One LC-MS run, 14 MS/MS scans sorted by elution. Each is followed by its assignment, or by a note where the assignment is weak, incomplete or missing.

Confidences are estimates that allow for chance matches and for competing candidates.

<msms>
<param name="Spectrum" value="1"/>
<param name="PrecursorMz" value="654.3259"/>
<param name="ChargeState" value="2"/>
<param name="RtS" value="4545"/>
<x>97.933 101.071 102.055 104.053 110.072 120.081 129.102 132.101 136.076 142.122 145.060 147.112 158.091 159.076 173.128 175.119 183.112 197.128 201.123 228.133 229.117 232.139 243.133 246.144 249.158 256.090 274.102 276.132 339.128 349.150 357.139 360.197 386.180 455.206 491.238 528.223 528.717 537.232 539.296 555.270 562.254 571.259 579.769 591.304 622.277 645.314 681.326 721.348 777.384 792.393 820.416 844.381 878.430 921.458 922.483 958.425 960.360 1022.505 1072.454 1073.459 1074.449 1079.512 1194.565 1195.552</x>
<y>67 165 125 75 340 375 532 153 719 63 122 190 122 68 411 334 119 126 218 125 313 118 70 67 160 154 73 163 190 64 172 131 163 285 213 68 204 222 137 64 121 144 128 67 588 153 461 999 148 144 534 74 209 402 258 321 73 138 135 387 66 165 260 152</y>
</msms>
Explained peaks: imm Q (101.07), imm M (104.05), y1-NH3 (158.09), y1 (175.12), a2 (201.12), b2 (229.12), y2 (232.14), int(N(+0.98)GT-H2O) (256.09), int(N(+0.98)GT) (274.10), y3 (360.20), y4 (491.24), y5 (622.28), precursor-H2O++ (645.31), y6 (721.35), y7 (820.42), y8 (921.46), y9 (1022.51), y10 (1079.51), y11 (1194.57)
First choice: LN(+0.98)GTTVVMMQGR
ID confidence: 99%
Mods: deamidation on N2; Intensity explained: 38%; Source protein: Purine nucleoside phosphorylase (NEMVEDRAFT_v1g207799, A7S700); Protein positions: 84-95

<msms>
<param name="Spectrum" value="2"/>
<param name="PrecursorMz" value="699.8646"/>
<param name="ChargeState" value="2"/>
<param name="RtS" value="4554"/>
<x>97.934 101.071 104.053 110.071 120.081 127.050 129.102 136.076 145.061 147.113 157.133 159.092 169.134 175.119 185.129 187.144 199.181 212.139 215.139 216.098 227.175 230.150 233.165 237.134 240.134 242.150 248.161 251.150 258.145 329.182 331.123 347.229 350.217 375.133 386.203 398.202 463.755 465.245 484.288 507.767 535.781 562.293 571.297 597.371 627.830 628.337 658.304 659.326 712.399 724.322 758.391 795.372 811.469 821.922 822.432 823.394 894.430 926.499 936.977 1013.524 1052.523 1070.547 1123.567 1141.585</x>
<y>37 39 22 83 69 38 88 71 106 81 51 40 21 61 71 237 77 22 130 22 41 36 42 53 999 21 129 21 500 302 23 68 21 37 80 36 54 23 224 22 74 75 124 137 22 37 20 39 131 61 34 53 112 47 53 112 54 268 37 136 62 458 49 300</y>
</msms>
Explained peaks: imm H (110.07), y1-H2O (129.10), b1 (145.06), y1 (147.11), int(LA-CO) (157.13), int(LA) (185.13), int(AGS) (216.10), a2 (230.15), int(HV) (237.13), b2-H2O (240.13), int(LAG) (242.15), y2 (248.16), int(IH) (251.15), b2 (258.15), b3 (329.18), int(AGSD) (331.12), y3 (347.23), int(IHV) (350.22), b4 (386.20), y8++ (463.76), int(VDIH) (465.25), y4 (484.29), y10++ (535.78), y11-H2O++ (562.29), y11++ (571.30), y5 (597.37), y6 (712.40), y7 (811.47), y8 (926.50), y9 (1013.52), y10 (1070.55), y11-H2O (1123.57), y11 (1141.59)
First choice: (+43.01)-TLAGSDVDIHVTK
ID confidence: 85%
Mods: carbamylation on the N-terminus; Intensity explained: 75%; Source protein: FAS1 domain-containing protein (NEMVEDRAFT_v1g170371, A7SGF7); Protein positions: 200-212

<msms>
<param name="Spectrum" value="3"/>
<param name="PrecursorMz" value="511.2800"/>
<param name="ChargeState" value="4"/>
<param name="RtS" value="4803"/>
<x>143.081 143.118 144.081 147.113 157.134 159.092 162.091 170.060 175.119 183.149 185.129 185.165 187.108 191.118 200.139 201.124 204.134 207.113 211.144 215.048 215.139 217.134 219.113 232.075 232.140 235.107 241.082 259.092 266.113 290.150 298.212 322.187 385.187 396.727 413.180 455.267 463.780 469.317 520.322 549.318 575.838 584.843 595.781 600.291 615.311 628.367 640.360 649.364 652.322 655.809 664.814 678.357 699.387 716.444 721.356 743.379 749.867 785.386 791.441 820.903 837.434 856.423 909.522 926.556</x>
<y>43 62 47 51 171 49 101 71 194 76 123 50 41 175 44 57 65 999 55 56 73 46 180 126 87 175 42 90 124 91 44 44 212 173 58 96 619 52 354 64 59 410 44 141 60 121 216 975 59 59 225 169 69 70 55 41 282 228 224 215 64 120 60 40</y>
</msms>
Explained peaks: y1 (147.11), imm W (159.09), y2-NH3 (187.11), y2 (204.13), y6 (628.37), b6 (743.38)
First choice: WVRVDSVTN(+0.98)DKLPIVDGK
ID confidence: 30%
Other possibilities: WVRVDSVTNDKLPIVDGK as its M+1 isotope - 20%
Deamidation and a 13C precursor both add about 1 Da.

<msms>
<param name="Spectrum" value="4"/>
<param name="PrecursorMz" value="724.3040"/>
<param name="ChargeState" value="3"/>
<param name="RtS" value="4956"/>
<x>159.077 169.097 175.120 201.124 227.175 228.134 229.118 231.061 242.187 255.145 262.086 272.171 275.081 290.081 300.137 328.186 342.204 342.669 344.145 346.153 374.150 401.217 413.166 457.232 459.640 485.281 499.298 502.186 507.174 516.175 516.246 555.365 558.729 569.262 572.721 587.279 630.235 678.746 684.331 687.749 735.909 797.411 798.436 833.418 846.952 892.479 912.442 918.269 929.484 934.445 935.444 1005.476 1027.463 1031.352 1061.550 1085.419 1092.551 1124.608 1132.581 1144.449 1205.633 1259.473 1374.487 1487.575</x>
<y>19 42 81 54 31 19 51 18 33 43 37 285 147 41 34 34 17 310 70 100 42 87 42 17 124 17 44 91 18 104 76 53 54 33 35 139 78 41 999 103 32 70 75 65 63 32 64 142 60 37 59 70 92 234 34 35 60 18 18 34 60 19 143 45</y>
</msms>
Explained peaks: none made
First choice: unassigned

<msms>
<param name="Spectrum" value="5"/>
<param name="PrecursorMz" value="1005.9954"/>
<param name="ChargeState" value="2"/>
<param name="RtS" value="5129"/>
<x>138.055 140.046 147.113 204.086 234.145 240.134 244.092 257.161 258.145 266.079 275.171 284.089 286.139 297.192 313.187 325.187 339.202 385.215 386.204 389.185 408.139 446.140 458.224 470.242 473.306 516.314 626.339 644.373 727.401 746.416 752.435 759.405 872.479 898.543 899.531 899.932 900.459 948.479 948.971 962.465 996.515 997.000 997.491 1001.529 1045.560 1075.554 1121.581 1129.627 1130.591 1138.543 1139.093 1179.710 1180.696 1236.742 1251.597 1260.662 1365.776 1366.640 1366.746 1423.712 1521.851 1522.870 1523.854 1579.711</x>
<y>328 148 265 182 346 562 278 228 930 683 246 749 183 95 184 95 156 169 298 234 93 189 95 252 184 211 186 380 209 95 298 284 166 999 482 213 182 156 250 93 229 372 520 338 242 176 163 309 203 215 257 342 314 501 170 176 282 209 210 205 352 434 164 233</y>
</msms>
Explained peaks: y1 (147.11), y2-H2O (257.16), y2-NH3 (258.15), y2 (275.17), b3-H2O (325.19), y3-NH3 (386.20), int(MKE) (389.19), int(DEY) (408.14), b4 (458.22), y4 (516.31), y5 (644.37), y6 (759.41), y7 (872.48), y15++ (948.97), precursor-NH3++ (997.00), y8 (1001.53), y9 (1129.63), b10 (1251.60), y10 (1260.66), b11 (1366.64), y11 (1423.71)
First choice: LTQDEYMKEIDQLQQK as its M+1 isotope
ID confidence: 99%
Mods: none; Intensity explained: 31%

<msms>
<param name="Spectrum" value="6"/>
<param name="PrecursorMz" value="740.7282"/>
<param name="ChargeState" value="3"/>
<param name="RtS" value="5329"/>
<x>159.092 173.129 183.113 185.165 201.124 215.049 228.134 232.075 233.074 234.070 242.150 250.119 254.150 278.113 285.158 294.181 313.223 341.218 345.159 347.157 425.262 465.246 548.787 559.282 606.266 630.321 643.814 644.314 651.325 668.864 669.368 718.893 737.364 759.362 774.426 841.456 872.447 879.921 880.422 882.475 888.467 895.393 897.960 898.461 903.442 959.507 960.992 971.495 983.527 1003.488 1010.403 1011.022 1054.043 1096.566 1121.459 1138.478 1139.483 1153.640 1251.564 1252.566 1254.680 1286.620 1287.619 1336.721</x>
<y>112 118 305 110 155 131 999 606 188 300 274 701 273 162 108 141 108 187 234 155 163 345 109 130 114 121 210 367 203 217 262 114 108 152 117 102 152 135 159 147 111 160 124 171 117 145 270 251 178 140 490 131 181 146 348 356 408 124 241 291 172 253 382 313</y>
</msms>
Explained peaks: a2 (173.13), b2-H2O (183.11), b2 (201.12), y3 (425.26), y7 (882.48), b17++ (898.46), y17++ (960.99), y8 (983.53), y19++ (1054.04), y10 (1153.64), y11 (1254.68)
First choice: LSVSVDDHLTGLTSEQIHLR
ID confidence: 90%
Mods: none; Intensity explained: 14%; Source protein: Isovaleryl-CoA dehydrogenase, mitochondrial (NEMVEDRAFT_v1g194219, A7SWC2); Protein positions: 30-49

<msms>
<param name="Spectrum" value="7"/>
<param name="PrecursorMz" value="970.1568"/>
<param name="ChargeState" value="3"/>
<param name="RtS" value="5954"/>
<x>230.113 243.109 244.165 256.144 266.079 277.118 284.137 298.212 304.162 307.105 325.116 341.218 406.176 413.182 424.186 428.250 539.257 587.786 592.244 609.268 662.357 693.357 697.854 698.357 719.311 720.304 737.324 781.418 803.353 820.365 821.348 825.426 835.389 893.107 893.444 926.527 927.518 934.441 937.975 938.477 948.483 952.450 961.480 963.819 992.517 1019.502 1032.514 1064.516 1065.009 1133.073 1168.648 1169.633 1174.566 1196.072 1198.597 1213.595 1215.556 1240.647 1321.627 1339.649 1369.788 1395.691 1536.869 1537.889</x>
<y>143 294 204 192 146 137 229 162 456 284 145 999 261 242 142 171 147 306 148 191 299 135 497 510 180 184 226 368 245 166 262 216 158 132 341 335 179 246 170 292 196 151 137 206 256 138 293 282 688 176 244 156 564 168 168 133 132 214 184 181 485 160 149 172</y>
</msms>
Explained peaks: y2 (244.17), y3 (341.22), int(PWE) (413.18), y4 (428.25), y9++ (539.26), y10++ (587.79), y6 (662.36), y7 (825.43), y23+++ (893.11), y23+++ M+1 (893.44), y16++ (937.98), y16++ M+1 (938.48), precursor-NH3+++ (963.82), y17++ (1019.50), b9 (1032.51), y20++ (1133.07), y10 (1174.57), y11 (1321.63)
First choice: KTPWEGGLYPITLEFPHDYPHSPPK as its M+2 isotope
ID confidence: 90%
Mods: none; Intensity explained: 32%; Source protein: UBC core domain-containing protein (NEMVEDRAFT_v1g85975, A7RLE1); Protein positions: 54-78

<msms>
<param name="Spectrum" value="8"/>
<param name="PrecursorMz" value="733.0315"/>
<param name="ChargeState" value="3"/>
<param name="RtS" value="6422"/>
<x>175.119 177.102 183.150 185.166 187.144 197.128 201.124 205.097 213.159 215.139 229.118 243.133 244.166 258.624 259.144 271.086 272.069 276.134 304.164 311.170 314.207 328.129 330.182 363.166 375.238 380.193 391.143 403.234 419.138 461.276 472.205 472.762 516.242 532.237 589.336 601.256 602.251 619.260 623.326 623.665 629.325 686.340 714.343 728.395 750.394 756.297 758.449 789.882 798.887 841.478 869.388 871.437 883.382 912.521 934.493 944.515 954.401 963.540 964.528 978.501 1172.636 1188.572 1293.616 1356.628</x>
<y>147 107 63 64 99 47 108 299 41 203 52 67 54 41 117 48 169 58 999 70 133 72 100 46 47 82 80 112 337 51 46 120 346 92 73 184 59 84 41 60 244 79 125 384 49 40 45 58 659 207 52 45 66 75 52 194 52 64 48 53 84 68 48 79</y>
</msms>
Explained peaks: y1 (175.12), y3 (375.24), y7 (758.45)
First choice: NALGGFSSTQDTC(+57.02)VALQALSR as its M+1 isotope
ID confidence: 45%

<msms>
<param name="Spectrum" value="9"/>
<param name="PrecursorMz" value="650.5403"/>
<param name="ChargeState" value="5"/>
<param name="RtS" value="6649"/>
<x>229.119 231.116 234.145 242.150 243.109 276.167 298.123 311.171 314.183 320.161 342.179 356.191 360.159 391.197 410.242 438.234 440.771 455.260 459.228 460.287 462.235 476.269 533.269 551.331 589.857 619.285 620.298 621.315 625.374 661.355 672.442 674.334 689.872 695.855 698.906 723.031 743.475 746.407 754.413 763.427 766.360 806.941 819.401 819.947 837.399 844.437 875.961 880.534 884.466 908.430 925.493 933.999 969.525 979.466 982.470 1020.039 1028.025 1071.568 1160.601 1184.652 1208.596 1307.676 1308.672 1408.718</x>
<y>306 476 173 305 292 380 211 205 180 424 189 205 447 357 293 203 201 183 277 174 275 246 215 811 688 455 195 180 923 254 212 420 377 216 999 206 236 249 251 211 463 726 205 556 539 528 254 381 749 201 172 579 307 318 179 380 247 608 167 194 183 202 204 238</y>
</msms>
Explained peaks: b2 (231.12), b3 (360.16), y7++ (440.77), b4 (459.23), y3 (460.29), y10++ (589.86), y11++ (625.37), y5 (672.44), b13-H2O++ (695.86), y12++ (698.91), y6 (743.48), y13-H2O++ (754.41), y13++ (763.43), y14++ (806.94), y7 (880.53), b11 (1208.60), b12 (1307.68), b12 M+1 (1308.67), b13 (1408.72)
First choice: MVEVLAEEAHVVTPMSEFAGQIHAIVK(+57.02)QK
ID confidence: 40%
Other possibilities: MVEVLAEEAHVVTPMSEFAGQIHAIVKQK(+57.02) - 30%
These differ only in where the modification sits.

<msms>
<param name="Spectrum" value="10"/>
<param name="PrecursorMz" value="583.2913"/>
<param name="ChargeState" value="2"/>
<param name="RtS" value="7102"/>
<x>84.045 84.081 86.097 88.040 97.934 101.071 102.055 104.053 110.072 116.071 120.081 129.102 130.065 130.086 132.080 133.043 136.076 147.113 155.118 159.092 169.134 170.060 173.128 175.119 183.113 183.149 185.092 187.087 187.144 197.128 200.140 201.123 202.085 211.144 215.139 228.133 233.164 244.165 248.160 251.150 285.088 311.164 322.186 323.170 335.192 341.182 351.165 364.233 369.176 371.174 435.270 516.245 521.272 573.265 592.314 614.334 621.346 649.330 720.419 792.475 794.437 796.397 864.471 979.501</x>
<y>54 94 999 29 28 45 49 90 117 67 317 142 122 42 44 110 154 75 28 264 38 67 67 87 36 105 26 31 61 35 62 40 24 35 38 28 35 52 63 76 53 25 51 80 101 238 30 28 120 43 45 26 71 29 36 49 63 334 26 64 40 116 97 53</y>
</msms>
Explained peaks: imm L/I (86.10), imm D (88.04), imm F (120.08), imm W (159.09), y1 (175.12), y2 (322.19), y3 (435.27), y4 (621.35), y5 (720.42), y7 (864.47), y8 (979.50)
First choice: WDGSVWIFR
ID confidence: 98%
Mods: none; Intensity explained: 36%

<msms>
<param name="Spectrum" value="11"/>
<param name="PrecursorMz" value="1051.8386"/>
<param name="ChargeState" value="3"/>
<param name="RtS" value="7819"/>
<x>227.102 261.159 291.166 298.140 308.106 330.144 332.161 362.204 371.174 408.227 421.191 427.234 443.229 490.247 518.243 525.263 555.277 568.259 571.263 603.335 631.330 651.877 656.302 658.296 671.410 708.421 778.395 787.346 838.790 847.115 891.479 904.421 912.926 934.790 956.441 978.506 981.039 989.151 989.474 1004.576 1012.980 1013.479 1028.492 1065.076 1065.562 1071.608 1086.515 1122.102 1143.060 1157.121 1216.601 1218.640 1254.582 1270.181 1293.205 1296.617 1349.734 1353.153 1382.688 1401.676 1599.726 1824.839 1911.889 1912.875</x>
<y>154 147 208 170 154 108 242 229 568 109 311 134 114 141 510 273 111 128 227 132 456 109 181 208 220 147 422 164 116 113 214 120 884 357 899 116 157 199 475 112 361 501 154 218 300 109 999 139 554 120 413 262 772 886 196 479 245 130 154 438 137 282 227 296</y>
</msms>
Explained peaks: int(PE) (227.10), int(FI) (261.16), y3 (291.17), int(C(+57.02)F) (308.11), b3-H2O (332.16), y4 (362.20), int(PLC(+57.02)) (371.17), int(FIF) (408.23), int(LC(+57.02)F) (421.19), int(PLC(+57.02)F) (518.24), y5 (525.26), int(C(+57.02)FIF) (568.26), int(PQGC(+57.02)K) (571.26), int(PLC(+57.02)FI) (631.33), y6 (656.30), int(PLC(+57.02)FIF) (778.40), y7 (787.35), y16-NH3++ (904.42), y16++ (912.93), y24+++ (934.79), y17++ (956.44), b17-NH3++ (989.47), y18++ (1012.98), y18++ M+1 (1013.48), y9 (1028.49), y19++ (1086.52), y20++ (1143.06), y21++ (1216.60), y11 (1254.58), y22++ (1296.62), y23++ (1353.15), y12 (1382.69), y24++ (1401.68), y14 (1599.73), y16 (1824.84), y17 (1911.89)
First choice: VSYPLC(+57.02)FIFISPQGC(+57.02)KPELQMMYAGSK as its M+2 isotope
ID confidence: 99%
Mods: carbamidomethylation on C6 and carbamidomethylation on C15; Intensity explained: 70%; Source protein: ADF-H domain-containing protein (NEMVEDRAFT_v1g174161, A7STG9); Protein positions: 82-108

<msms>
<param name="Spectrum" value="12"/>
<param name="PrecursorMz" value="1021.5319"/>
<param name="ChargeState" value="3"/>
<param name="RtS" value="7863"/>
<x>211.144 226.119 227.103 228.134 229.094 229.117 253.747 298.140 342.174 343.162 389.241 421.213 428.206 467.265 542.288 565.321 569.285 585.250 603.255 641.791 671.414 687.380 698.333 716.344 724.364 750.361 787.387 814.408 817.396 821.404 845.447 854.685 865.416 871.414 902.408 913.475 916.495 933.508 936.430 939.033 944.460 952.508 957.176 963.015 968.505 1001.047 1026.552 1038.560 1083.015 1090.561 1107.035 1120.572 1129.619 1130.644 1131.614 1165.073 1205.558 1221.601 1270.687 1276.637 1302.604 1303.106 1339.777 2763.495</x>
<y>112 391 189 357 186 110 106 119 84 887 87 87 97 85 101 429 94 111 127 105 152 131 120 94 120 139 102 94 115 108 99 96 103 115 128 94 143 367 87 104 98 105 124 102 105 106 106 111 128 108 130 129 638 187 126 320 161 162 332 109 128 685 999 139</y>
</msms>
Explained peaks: int(QAAA) (342.17), y9++ (467.27), y6-NH3 (542.29), y11++ (565.32), b6-H2O (585.25), b6 (603.26), y7 (687.38), b7-H2O (698.33), b7 (716.34), b8 (787.39), b9 (902.41), y9-NH3 (916.50), y9 (933.51), y18++ (939.03), y11 (1129.62), y13 (1339.78)
First choice: ESADSLIADPDAPQLQAPLPVFVQQAAAAK as its M+1 isotope
ID confidence: 90%
Mods: none; Intensity explained: 32%; Source protein: Armadillo-like helical domain containing protein 1 (NEMVEDRAFT_v1g159633, A7RJY7); Protein positions: 270-299

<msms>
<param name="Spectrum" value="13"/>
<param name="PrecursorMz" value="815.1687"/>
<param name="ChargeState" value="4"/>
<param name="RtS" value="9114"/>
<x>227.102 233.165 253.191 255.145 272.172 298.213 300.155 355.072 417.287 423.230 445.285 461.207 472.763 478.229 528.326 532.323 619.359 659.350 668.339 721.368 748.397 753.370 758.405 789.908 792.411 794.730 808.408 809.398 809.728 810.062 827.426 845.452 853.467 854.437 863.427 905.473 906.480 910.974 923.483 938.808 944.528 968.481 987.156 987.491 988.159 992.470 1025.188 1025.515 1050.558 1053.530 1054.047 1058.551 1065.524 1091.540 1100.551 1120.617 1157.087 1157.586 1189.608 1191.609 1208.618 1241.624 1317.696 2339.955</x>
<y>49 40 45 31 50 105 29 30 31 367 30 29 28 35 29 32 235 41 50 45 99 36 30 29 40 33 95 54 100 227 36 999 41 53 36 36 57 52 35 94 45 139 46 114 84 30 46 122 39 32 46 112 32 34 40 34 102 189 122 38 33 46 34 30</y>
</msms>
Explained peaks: int(PE) (227.10), y2-NH3 (255.15), y2 (272.17), b3 (298.21), a4 (417.29), y7++ (423.23), b4 (445.29), int(PESF) (461.21), y8++ (472.76), int(FSDK) (478.23), b5 (532.32), y5 (619.36), y11++ (659.35), y6 (748.40), b7-NH3 (758.41), y13++ (789.91), y7-H2O (827.43), y7 (845.45), y14++ (854.44), b8-NH3 (905.47), b8-NH3 M+1 (906.48), y15++ (910.97), y8 (944.53), y16++ (968.48), y25+++ (987.16), y25+++ M+1 (987.49), b9 (1050.56), y18++ (1053.53), y9 (1058.55), b19-NH3++ (1091.54), b20++ (1157.09), b20++ M+1 (1157.59), y10 (1189.61), b11-NH3 (1191.61), b11 (1208.62), y21++ (1241.62), y11 (1317.70)
First choice: LAIFSDKFQTGLDLEFNKMNVPESFLPR as its M+1 isotope
ID confidence: 65%

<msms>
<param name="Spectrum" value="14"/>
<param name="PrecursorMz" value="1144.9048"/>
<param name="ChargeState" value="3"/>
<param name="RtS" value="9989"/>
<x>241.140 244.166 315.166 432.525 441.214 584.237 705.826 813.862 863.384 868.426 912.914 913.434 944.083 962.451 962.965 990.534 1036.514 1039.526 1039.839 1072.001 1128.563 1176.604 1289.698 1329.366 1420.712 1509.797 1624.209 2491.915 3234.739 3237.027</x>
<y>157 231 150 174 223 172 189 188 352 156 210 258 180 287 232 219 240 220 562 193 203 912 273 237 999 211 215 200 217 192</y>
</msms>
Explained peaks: y2 (244.17), b3 (315.17), b15++ (863.38), b16++ (912.91), b17++ (962.45), y8 (990.53), y9 (1176.60), y10 (1289.70)
First choice: AKDPQESEFHQAVEEVVFAIWDFLKENPK as its M+2 isotope
ID confidence: 90%
Mods: none; Intensity explained: 32%; Source protein: Glutamate dehydrogenase (NEMVEDRAFT_v1g169502, A7SE06); Protein positions: 17-45

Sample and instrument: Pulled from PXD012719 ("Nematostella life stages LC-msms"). The sample comes from Nematostella vectensis. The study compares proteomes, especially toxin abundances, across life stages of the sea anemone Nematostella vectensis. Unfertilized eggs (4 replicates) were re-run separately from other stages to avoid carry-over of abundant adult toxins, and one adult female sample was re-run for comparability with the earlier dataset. Eggs dejellied with cysteine; lysis in 8 M urea/ammonium bicarbonate, DTT/iodoacetamide, trypsin digestion, C18 StageTip desalting; nanoUHPLC 180-min gradient on 50 cm PepMap C18, Q Exactive Plus, data-dependent top-15 HCD. Cleaved with trypsin. Peptides were fragmented with HCD.